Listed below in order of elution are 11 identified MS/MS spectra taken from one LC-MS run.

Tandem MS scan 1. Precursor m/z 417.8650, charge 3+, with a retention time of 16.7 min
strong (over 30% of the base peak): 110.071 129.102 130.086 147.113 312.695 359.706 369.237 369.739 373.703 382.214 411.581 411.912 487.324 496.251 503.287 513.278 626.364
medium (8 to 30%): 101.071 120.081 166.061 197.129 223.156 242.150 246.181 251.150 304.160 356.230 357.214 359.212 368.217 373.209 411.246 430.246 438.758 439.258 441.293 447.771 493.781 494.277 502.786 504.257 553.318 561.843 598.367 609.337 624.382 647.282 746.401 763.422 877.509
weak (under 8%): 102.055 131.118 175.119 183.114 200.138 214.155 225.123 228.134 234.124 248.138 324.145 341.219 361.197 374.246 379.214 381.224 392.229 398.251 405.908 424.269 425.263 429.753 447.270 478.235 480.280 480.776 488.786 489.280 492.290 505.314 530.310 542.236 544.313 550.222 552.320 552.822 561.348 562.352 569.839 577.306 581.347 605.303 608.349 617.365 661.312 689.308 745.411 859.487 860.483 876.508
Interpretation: RAFETPMDER (90%)
Species: Akkermansia muciniphila; Observed mass: 1250.573 Da
Assignments: E immonium = 102.06; F immonium = 120.08; y1 = 175.12; y2 = 304.16; y5 2+ = 324.15; b4 = 504.26; y4 = 550.22; a5 = 577.31; b5 = 605.30; y5 = 647.28
Another precursor seems to contribute: QLRDIHIQVK (3+), giving y1 = 147.11; b2 = 242.15; y2 = 246.18; b3 = 398.25; y4 = 487.32; b4 = 513.28; y5 = 624.38; b5 = 626.36; b6 = 763.42; b7 = 876.51

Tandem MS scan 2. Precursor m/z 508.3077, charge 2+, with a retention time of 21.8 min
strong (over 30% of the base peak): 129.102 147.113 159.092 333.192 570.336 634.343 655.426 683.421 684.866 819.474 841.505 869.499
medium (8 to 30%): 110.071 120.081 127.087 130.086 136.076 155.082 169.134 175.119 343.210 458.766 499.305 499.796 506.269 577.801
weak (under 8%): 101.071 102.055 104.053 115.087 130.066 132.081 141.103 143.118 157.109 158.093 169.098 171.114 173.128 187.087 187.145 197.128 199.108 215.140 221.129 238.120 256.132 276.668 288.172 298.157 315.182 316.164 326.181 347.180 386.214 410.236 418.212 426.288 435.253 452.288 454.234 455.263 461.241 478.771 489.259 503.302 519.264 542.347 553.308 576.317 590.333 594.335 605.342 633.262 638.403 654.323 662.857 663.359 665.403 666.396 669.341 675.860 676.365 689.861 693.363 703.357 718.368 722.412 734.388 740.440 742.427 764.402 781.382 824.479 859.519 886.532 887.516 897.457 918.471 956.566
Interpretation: RAVVSGLWK (99%)
Species: Akkermansia muciniphila; Observed mass: 1014.601 Da
Assignments: y1-H2O = 129.10; y1-NH3 = 130.09; AV-CO internal = 143.12; y1 = 147.11; W immonium = 159.09; AV internal = 171.11; b6-H2O 2+ = 276.67; y2-H2O = 315.18; y2-NH3 = 316.16; y2 = 333.19; b4 = 426.29; b8 2+ = 435.25; prec-H2O 2+ = 499.31; prec-NH3 2+ = 499.80; y4 = 503.30; b6-NH3 = 553.31; b6 = 570.34; y5 = 590.33; a7 = 655.43; b7-H2O = 665.40; b7-NH3 = 666.40; b7 = 683.42; y8-H2O = 841.51; b8 = 869.50

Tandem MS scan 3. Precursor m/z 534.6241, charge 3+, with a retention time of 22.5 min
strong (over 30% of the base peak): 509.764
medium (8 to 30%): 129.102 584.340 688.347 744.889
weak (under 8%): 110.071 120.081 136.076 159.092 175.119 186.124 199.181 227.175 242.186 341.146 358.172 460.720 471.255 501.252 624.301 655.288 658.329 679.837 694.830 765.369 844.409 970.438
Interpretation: ILKNDPREQFWR (99%)
Species: Akkermansia muciniphila; Observed mass: 1600.850 Da
Assignments: F immonium = 120.08; W immonium = 159.09; y1 = 175.12; a2 = 199.18; b2 = 227.18; LK internal = 242.19; KND internal = 358.17; LKND internal = 471.26; y7-NH3 2+ = 501.25; y7 2+ = 509.76; b5 = 584.34; y9 2+ = 624.30; PREQF internal = 658.33; y10-NH3 2+ = 679.84; y10 2+ = 688.35; y11 2+ = 744.89; y5 = 765.37; PREQFW internal = 844.41

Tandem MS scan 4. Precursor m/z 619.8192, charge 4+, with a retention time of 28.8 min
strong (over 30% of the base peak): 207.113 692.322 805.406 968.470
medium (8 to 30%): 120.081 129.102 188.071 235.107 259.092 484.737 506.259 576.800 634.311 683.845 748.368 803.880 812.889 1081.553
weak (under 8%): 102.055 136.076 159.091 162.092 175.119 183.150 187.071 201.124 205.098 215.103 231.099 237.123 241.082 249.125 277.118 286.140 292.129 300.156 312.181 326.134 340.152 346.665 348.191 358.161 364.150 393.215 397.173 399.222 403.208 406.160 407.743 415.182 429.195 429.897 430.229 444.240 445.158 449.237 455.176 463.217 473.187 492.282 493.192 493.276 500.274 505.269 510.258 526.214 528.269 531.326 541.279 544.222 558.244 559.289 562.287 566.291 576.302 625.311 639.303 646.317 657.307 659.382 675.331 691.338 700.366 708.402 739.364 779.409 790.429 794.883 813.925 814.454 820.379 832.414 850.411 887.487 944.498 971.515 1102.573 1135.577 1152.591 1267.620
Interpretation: TYKVPENSPGGKGTPIPKFDASW (90%)
Species: Akkermansia muciniphila; Observed mass: 2475.248 Da
Assignments: E immonium = 102.06; F immonium = 120.08; Y immonium = 136.08; W immonium = 159.09; y1 = 205.10; a2 = 237.12; y2 = 292.13; b3 = 393.22; b4 = 492.28; b15 3+ = 505.27; b10-H2O 2+ = 528.27; b6-H2O = 700.37; b15-H2O 2+ = 748.37; y15 2+ = 779.41; b16-NH3 2+ = 805.41; b16 2+ = 813.93; b7 = 832.41; y7 = 850.41
Another precursor seems to contribute: SFEEVDALYIADGHHR (3+), giving y1 = 175.12; b2 = 235.11; y2 = 312.18; b3 = 364.15; y3 = 449.24; b4 = 493.19; y4 = 506.26; y6 = 692.32; y8 = 968.47; y9 = 1081.55; y10 = 1152.59; y11 = 1267.62

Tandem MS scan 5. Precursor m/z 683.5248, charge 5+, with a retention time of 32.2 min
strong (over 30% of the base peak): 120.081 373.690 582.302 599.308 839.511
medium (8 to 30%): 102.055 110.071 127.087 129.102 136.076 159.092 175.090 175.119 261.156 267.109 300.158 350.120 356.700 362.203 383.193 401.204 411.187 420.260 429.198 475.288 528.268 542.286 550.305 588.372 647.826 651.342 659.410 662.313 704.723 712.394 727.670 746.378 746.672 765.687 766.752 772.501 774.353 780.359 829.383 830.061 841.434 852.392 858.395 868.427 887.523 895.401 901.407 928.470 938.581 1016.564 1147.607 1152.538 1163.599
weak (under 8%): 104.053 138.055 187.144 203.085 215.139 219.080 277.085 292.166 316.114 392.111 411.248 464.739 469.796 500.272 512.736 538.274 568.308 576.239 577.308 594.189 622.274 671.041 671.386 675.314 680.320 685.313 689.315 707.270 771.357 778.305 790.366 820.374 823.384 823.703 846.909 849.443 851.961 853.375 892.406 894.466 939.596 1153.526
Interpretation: HEKGEMTARDRMGYLFEEGTFSEIGMHVR (90%)
Species: Akkermansia muciniphila; Observed mass: 3412.588 Da
Assignments: E immonium = 102.06; M immonium = 104.05; H immonium = 110.07; F immonium = 120.08; Y immonium = 136.08; y1 = 175.12; b2 = 267.11; y5 2+ = 300.16; EEG internal = 316.11; y6 2+ = 356.70; y3 = 411.25; y8 2+ = 464.74; y9 2+ = 538.27; y4 = 542.29; y5 = 599.31; y6 = 712.39; b18 3+ = 727.67; b19 3+ = 746.67; b20 3+ = 780.36; b21 3+ = 829.38; y7 = 841.43; b22 3+ = 858.40; b23 3+ = 901.41; y8 = 928.47

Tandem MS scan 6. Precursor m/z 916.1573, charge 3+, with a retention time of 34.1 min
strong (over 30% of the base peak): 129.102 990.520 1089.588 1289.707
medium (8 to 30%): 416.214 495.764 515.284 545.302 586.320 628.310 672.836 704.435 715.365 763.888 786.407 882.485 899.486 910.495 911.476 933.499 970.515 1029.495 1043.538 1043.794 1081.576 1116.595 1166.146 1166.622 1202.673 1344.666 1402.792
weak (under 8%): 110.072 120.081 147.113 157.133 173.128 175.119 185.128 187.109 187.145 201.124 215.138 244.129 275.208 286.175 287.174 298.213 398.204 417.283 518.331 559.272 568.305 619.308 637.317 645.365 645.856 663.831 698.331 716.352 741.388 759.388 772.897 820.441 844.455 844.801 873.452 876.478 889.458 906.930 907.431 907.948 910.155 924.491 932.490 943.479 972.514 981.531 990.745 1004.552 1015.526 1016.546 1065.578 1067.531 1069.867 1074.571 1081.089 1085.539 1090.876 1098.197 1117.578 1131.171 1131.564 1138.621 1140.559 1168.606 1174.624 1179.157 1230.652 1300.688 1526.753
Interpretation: GTKEVAEALADSTAISIVGGGDSVTAAKK (99%)
Species: Akkermansia muciniphila; Observed mass: 2745.450 Da
Assignments: y1-H2O = 129.10; y1 = 147.11; AL-CO internal = 157.13; IS-CO internal = 173.13; AL internal = 185.13; SV internal = 187.11; IS internal = 201.12; TAA internal = 244.13; y2 = 275.21; TAI internal = 286.18; b3 = 287.17; b4-H2O = 398.20; b4 = 416.21; y4 = 417.28; y11 2+ = 495.76; b5 = 515.28; y5 = 518.33; y12 2+ = 545.30; b6-H2O = 568.31; b6 = 586.32; b13-H2O 2+ = 628.31; b13 2+ = 637.32; y14 2+ = 645.37; b14-H2O 2+ = 663.83; b14 2+ = 672.84; b7-NH3 = 698.33; y7 = 704.44; b7 = 715.37; b16-H2O 2+ = 763.89; b16 2+ = 772.90; b8 = 786.41; b17-H2O 2+ = 820.44; y9 = 876.48; b9 = 899.49; prec-H2O 3+ = 910.16; y20 2+ = 924.49; y10 = 933.50; b10 = 970.52; y11-H2O = 972.51; y11 = 990.52; y22 2+ = 1016.55; b11-H2O = 1067.53; y23 2+ = 1081.09; b11 = 1085.54; y12 = 1089.59; y24 2+ = 1116.60; y13 = 1202.67; y26 2+ = 1230.65; y14 = 1289.71; b28 2+ = 1300.69; b14 = 1344.67; y15 = 1402.79; b16-H2O = 1526.75

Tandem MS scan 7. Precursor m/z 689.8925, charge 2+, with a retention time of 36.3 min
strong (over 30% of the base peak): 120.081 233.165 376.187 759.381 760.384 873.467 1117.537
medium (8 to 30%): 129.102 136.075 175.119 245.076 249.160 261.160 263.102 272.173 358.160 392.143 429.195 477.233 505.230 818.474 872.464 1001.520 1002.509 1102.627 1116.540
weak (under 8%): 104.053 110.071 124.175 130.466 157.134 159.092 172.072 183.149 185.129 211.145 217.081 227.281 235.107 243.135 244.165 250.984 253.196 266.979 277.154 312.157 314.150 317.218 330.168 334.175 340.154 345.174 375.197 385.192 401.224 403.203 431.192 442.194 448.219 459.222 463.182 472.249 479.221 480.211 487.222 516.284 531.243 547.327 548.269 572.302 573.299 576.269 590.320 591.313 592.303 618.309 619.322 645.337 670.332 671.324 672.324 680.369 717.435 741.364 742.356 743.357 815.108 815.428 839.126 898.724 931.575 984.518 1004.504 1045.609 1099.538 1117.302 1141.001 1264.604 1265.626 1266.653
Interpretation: LYGNLTAVMVAVK (90%)
Species: Akkermansia muciniphila; Observed mass: 1377.770 Da
Assignments: M immonium = 104.05; y1-H2O = 129.10; Y immonium = 136.08; a2 = 249.16; b2 = 277.15; y3 = 317.22; b3 = 334.18; b4-NH3 = 431.19; b4 = 448.22; y5 = 547.33; y7 = 717.44; b8-NH3 = 815.43; y8 = 818.47; y9 = 931.58; y10 = 1045.61; y11 = 1102.63
Another precursor seems to contribute: LFDEIAPLCAER (2+), giving y1 = 175.12; b2 = 261.16; y3 = 375.20; b3 = 376.19; b4 = 505.23; b5 = 618.31; y7 = 759.38; y8 = 872.46; y10 = 1116.54

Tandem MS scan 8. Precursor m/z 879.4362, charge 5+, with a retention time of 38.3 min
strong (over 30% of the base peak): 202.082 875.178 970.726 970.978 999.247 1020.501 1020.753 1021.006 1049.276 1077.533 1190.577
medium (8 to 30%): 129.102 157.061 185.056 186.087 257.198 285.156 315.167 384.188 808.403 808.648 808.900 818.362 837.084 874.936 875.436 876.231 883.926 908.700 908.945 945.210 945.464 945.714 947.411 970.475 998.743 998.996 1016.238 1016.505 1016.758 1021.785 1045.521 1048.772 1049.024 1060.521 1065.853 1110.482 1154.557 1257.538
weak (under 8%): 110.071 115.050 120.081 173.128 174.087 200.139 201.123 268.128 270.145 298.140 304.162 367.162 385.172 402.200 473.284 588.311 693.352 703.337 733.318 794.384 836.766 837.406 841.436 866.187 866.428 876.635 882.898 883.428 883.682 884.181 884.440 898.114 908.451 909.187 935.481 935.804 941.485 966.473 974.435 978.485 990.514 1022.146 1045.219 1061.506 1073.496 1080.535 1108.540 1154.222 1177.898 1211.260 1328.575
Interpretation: SNISLTFVAHQPNRLIHYDFFKIGEHAFYEDDDLNAR (90%)
Species: Akkermansia muciniphila; Observed mass: 4392.145 Da
Assignments: H immonium = 110.07; F immonium = 120.08; a2 = 174.09; b2-NH3 = 185.06; b2 = 202.08; b3-NH3 = 298.14; b3 = 315.17; b4-H2O = 384.19; b4-NH3 = 385.17; b4 = 402.20; y4 = 473.28; y5 = 588.31; y6 = 703.34; y12 2+ = 733.32; y7 = 818.36; y15 2+ = 882.90; y8 = 947.41; y26 3+ = 1065.85; y27 3+ = 1108.54; y9 = 1110.48; y28 3+ = 1154.22; y28 3+ isotope = 1154.56; y29 3+ = 1177.90; y10 = 1257.54; y11 = 1328.58

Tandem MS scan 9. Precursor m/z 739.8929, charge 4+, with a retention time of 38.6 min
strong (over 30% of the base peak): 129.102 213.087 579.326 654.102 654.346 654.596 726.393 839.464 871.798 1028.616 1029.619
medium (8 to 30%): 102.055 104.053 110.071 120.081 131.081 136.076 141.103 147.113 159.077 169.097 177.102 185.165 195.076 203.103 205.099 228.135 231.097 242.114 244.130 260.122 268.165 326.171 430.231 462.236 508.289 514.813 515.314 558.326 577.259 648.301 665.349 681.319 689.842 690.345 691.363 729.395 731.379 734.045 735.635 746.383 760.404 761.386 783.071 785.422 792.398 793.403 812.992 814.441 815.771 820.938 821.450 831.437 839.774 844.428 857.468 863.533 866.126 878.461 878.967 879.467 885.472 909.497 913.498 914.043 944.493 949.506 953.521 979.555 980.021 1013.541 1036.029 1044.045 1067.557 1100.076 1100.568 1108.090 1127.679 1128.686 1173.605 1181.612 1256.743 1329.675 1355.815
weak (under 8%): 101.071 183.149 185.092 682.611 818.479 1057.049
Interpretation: ETLPAVMKQAMEAVKQQNKANALWEK (99%)
Species: Akkermansia muciniphila; Observed mass: 2955.542 Da
Assignments: Q immonium = 101.07; a1 = 102.06; M immonium = 104.05; y1-H2O = 129.10; y1 = 147.11; a2 = 203.10; b2-H2O = 213.09; b2 = 231.10; PAV internal = 268.17; b3-H2O = 326.17; y3 = 462.24; y23 4+ = 654.10; y11 2+ = 665.35; y12 2+ = 729.40; prec-NH3 4+ = 735.64; y6 = 760.40; b15 2+ = 814.44; y21 3+ = 815.77; y7 = 831.44; y23 3+ = 871.80; b16 2+ = 878.46; y15 2+ = 878.97; y15 2+ isotope = 879.47; y24 3+ = 909.50; y16 2+ = 944.49; y17 2+ = 980.02; y18 2+ = 1044.05; y19 2+ = 1108.09; y20 2+ = 1173.61; b12 = 1329.68
Another precursor seems to contribute: SATMTTGLVVQVPLFIKPGEK (3+), giving b2 = 159.08; y4 = 430.23; y5 = 558.33; y7 = 818.48; y9 = 1028.62; y10 = 1127.68

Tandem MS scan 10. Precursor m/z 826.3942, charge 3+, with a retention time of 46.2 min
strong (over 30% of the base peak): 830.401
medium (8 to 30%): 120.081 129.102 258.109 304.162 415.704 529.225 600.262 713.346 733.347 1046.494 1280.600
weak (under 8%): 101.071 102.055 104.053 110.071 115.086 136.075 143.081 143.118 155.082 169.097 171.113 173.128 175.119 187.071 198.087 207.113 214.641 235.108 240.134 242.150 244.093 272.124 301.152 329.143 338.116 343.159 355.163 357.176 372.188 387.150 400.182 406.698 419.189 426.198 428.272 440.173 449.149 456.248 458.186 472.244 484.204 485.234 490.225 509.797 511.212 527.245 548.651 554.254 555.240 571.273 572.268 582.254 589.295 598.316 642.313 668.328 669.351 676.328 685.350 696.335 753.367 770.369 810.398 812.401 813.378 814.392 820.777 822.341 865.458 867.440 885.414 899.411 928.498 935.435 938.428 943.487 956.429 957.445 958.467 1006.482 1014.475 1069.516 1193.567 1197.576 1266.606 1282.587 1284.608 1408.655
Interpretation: AADAAEAIGEGLQSFCIPGSVADER (99%)
Species: Akkermansia muciniphila; Observed mass: 2476.161 Da
Assignments: Q immonium = 101.07; E immonium = 102.06; a2 = 115.09; F immonium = 120.08; b2 = 143.08; IG-CO internal = 143.12; PG internal = 155.08; IG internal = 171.11; y1 = 175.12; AD internal = 187.07; SF-CO internal = 207.11; SF internal = 235.11; LQ internal = 242.15; GEG internal = 244.09; b3 = 258.11; AAE internal = 272.12; a4 = 301.15; y2 = 304.16; b4 = 329.14; SFC internal = 338.12; AAEA internal = 343.16; IGEG internal = 357.18; a5 = 372.19; DAAE internal = 387.15; b5 = 400.18; y8-H2O 2+ = 406.70; y8 2+ = 415.70; y3 = 419.19; y9 2+ = 472.24; y4 = 490.23; b6-H2O = 511.21; PGSVAD internal = 527.25; b6 = 529.23; y5-NH3 = 572.27; b7-H2O = 582.25; y5 = 589.30; b7 = 600.26; y6 = 676.33; a8 = 685.35; b8 = 713.35; y7 = 733.35; b9 = 770.37; y8-NH3 = 813.38; y8 = 830.40; b10 = 899.41; b11-H2O = 938.43; y9 = 943.49; b11 = 956.43; y10 = 1046.49; b12 = 1069.52; y11 = 1193.57; b13 = 1197.58; b14-H2O = 1266.61; y12 = 1280.60; b14 = 1284.61; y13 = 1408.66

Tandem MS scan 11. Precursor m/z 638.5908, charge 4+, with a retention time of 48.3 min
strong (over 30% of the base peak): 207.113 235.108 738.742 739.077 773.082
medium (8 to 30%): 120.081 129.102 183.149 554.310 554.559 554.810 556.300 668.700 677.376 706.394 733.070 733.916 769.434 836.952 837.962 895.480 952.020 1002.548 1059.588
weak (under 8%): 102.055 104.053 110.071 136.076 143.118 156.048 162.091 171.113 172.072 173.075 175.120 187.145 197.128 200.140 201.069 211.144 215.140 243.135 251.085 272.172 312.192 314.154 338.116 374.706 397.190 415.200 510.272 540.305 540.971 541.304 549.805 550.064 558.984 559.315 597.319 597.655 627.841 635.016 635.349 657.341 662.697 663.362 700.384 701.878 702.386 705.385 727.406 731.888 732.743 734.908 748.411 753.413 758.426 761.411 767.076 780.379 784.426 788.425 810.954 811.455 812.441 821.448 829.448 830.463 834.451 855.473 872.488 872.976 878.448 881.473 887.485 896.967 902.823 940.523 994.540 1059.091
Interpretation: SFCPLTLDHALVNSIIRDFHPR (99%)
Species: Akkermansia muciniphila; Observed mass: 2550.334 Da
Assignments: H immonium = 110.07; F immonium = 120.08; CP-CO internal = 173.08; y1 = 175.12; PL-CO internal = 183.15; LT-CO internal = 187.15; LT-H2O internal = 197.13; CP internal = 201.07; a2 = 207.11; PL internal = 211.14; LT internal = 215.14; b2 = 235.11; FC internal = 251.09; y2 = 272.17; PLT internal = 312.19; CPL internal = 314.15; b3 = 338.12; CPLT internal = 415.20; PLTLD internal = 540.31; y19 4+ = 554.31; y19 4+ isotope = 554.56; y19 4+ 2nd isotope = 554.81; y4 = 556.30; y14 3+ = 558.98; y14 3+ isotope = 559.32; y15 3+ = 597.32; y15 3+ isotope = 597.66; y10 2+ = 627.84; y16 3+ = 635.02; y16 3+ isotope = 635.35; y17 3+ = 668.70; y11 2+ = 677.38; y18 3+ = 706.39; y12 2+ = 733.92; y19 3+ = 738.74; y19 3+ isotope = 739.08; y13 2+ = 769.43; y20 3+ = 773.08; y14-NH3 2+ = 829.45; y14 2+ = 837.96; y15 2+ = 895.48; y16 2+ = 952.02; y17 2+ = 1002.55; y18 2+ = 1059.09; y18 2+ isotope = 1059.59

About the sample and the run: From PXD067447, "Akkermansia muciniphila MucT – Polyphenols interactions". The biological source of the sample is Akkermansia muciniphila ATCC BAA-835. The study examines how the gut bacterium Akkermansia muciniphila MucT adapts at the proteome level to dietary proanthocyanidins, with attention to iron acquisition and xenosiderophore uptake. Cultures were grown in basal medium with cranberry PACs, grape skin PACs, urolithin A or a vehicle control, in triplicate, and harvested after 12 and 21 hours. Experimental condition: strain: MucT (ATCC BAA-835); material: cells; medium: basal medium; treatment: vehicle control; time: 21 h. Protein cleavage by trypsin. Data were collected with HCD fragmentation on Orbitrap Exploris 480.